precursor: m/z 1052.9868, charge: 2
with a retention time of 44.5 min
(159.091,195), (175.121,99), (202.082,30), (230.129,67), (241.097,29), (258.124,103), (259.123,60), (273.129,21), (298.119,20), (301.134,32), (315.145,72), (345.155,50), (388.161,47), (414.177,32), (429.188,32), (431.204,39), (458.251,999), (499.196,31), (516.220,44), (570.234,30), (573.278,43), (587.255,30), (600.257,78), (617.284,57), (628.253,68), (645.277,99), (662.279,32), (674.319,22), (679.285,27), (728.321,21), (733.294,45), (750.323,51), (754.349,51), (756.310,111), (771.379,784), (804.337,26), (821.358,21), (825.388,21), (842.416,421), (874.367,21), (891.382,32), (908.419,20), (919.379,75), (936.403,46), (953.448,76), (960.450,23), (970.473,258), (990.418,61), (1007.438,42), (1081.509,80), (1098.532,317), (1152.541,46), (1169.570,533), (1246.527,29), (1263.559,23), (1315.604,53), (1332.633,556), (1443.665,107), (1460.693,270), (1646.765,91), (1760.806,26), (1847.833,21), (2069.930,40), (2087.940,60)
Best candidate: WASNWQYAQQAPTDPWR (99%)
Modified residues: none
Molecular formula: C97H129N27O27
Precursor error: +1.9 ppm
Explained intensity: 88%
Cleavages seen: 14 of 16
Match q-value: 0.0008
Measured neutral mass: 2103.959 Da
Order not shown by the fragments: W1-A2, P15-W16
Fragment matches:
458.25 → y3
771.38 → y6
1332.63 → y11
1169.57 → y10
842.42 → y7
1098.53 → y9
1460.69 → y12
970.47 → y8
159.09 → immonium W
756.31 → b6-17
1443.67 → y12-17
258.12 → b2
645.28 → b5
175.12 → y1
1646.77 → y13
1081.51 → y9-17
953.45 → y8-17
919.38 → b7-17
315.15 → int WQ
628.25 → b5-17
230.13 → a2
990.42 → b8-17
617.28 → a5
1315.60 → y11-17
754.35 → y6-17
345.16 → b3
388.16 → int SNW
936.40 → b7
1152.54 → y10-17
516.22 → int SNWQ
573.28 → y4
1007.44 → b8
429.19 → int NWQ
202.08 → int SN
1246.53 → b10-17
1760.81 → y14
1263.56 → b10
674.32 → y5
1847.83 → y15
825.39 → y7-17

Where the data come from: The protease here was trypsin.